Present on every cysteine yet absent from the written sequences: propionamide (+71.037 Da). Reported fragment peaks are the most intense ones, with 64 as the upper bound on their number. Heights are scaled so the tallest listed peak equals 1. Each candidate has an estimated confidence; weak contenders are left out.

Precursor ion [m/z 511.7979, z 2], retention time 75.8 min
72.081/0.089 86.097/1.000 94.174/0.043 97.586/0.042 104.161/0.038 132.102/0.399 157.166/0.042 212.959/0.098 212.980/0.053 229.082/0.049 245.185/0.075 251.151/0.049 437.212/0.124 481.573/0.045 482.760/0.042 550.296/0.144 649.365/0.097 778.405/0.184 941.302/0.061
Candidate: ADIHLVELL
How sure: confident
Modifications: none | Molecular formula: C47H79N11O14 | Calculated monoisotopic mass: 1021.5808 Da
Peak assignments: imm V at 72.081; imm L/I at 86.097; y1 at 132.102; y2 at 245.185; int(IH) at 251.151; b4 at 437.212; b5 at 550.296; b6 at 649.365; b7 at 778.405

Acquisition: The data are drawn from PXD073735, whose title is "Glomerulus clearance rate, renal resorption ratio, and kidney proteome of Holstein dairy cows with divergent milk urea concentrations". The sample was prepared from Bos taurus. Experimental condition: strain: German Holstein; material: kidney cortex and medulla; medium: total mixed ration, 15% crude protein. Digestion enzyme: trypsin. These spectra were measured on Q Exactive HF.